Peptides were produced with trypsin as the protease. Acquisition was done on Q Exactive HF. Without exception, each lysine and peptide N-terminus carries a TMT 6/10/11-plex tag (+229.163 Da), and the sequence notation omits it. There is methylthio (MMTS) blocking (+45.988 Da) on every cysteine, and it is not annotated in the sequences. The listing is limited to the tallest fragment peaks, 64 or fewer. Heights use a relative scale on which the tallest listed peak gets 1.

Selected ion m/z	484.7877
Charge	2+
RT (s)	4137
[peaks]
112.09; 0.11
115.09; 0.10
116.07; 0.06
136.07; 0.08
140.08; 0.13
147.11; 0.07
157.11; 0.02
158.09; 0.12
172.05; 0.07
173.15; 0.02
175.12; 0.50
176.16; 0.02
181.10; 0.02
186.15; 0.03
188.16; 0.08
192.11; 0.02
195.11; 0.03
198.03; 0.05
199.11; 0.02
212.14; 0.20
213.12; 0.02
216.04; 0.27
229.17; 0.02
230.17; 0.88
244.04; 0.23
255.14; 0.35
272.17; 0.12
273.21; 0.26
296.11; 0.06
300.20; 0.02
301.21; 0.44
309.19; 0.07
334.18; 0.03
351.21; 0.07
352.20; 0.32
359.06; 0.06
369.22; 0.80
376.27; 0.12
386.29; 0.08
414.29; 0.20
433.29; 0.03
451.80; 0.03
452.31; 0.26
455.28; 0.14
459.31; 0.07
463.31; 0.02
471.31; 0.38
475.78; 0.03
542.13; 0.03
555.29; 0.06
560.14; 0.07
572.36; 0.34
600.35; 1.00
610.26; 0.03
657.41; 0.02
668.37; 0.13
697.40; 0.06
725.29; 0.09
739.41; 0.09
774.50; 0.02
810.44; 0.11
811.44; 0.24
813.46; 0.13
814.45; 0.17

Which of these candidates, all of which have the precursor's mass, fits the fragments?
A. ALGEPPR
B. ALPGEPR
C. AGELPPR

It's A: ALGEPPR.

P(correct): 99%
Explained peaks: 600.35 -> b4, 230.17 -> intact tag, 369.22 -> y3, 175.12 -> y1, 301.21 -> b1, 471.31 -> b3, 255.14 -> y2-NH3, 572.36 -> a4, 352.20 -> y3-NH3, 273.21 -> a1, 414.29 -> b2, 668.37 -> y6, 158.09 -> y1-NH3, 272.17 -> y2, 112.09 -> immonium R-NH3, 386.29 -> a2, 351.21 -> y3-H2O, 555.29 -> y5, 697.40 -> b5, 195.11 -> int(PP), 475.78 -> prec-H2O++, 157.11 -> y1-H2O